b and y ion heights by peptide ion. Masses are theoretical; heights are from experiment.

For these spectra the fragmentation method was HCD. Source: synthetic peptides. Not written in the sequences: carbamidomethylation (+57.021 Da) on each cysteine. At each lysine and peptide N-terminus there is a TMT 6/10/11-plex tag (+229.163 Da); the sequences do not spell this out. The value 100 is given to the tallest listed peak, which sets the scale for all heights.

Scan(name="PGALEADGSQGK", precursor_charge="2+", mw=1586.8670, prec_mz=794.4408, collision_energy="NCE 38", ions=[(376.28, 36, "y1"), (384.24, 26, "b2"), (433.30, 34, "y2"), (455.28, 57, "b3"), (568.37, 34, "b4"), (648.39, 11, "y4"), (697.41, 39, "b5"), (705.41, 100, "y5"), (768.45, 11, "b6"), (820.44, 23, "y6"), (883.47, 82, "b7"), (891.47, 33, "y7"), (1020.52, 22, "y8"), (1027.53, 12, "b9"), (1133.60, 16, "y9"), (1261.66, 12, "y11")])

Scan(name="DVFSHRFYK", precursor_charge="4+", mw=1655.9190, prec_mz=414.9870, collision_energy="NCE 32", ions=[(324.51, 2, "b6^3"), (327.19, 7, "y5^3"), (345.20, 54, "b1"), (356.20, 6, "y6^3"), (376.28, 21, "y1"), (405.23, 3, "y7^3"), (421.76, 15, "y4^2"), (427.89, 1, "b8^3"), (444.27, 69, "b2"), (486.27, 4, "b6^2"), (490.29, 43, "y5^2"), (533.80, 100, "y6^2"), (539.34, 6, "y2"), (591.33, 10, "b3"), (607.34, 16, "y7^2"), (678.37, 3, "b4"), (686.41, 9, "y3")])

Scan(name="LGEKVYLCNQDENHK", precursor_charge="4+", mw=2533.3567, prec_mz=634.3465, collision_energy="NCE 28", ions=[(257.17, 77, "y2^2"), (314.19, 56, "y3^2"), (343.25, 11, "b1"), (376.28, 100, "y1"), (378.71, 53, "y4^2"), (400.28, 2, "b2"), (436.23, 20, "y5^2"), (443.79, 18, "b4^2"), (493.33, 47, "b5^2"), (500.26, 4, "y6^2"), (513.33, 50, "y2"), (529.32, 7, "b3"), (557.28, 7, "y7^2"), (574.86, 66, "b6^2"), (627.38, 32, "y3"), (637.29, 5, "y8^2"), (669.36, 7, "y12^3"), (693.84, 5, "y9^2"), (711.41, 32, "b8^2"), (720.37, 10, "b14^3"), (731.38, 10, "y14^3"), (756.42, 10, "y4"), (768.44, 21, "b9^2"), (832.47, 11, "b10^2"), (871.45, 11, "y5"), (889.98, 37, "b11^2"), (954.50, 19, "b12^2"), (1011.52, 21, "b13^2")])

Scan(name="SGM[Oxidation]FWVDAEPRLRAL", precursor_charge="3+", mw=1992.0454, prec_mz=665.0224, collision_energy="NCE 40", ions=[(132.10, 4, "y1"), (203.14, 3, "y2"), (317.20, 12, "b1"), (359.24, 6, "y3"), (363.24, 100, "y6^2"), (374.22, 19, "b2"), (427.76, 2, "y7^2"), (463.28, 62, "y8^2"), (472.32, 11, "y4"), (520.80, 4, "y9^2"), (521.26, 15, "b3"), (663.37, 2, "y11^2"), (668.33, 13, "b4"), (725.48, 10, "y6"), (736.90, 3, "y12^2"), (854.41, 3, "b5"), (925.56, 3, "y8"), (1040.58, 2, "y9")])

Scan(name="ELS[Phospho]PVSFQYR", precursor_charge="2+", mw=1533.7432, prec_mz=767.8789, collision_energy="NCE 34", ions=[(175.12, 50, "y1"), (338.18, 13, "y2"), (359.21, 100, "b1"), (466.24, 9, "y3"), (472.30, 34, "b2"), (613.31, 11, "y4"), (700.34, 18, "y5"), (799.41, 4, "y6"), (835.42, 5, "b5"), (896.46, 84, "y7")])